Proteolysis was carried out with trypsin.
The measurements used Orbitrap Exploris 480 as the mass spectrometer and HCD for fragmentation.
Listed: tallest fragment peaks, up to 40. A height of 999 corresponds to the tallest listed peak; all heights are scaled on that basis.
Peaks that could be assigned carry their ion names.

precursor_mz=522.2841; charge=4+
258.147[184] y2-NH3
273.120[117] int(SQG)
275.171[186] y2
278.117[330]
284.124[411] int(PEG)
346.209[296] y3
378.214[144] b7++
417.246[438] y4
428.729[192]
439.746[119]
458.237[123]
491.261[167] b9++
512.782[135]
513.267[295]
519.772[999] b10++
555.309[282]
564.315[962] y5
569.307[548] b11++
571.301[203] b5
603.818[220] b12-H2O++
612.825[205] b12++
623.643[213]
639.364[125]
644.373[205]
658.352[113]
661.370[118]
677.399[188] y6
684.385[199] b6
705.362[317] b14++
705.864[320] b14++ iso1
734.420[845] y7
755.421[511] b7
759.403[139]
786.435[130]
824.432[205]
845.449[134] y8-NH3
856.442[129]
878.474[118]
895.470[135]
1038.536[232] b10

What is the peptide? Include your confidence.
1) KAAYHIAPEGVSQGLFAAQK (confidence 99%)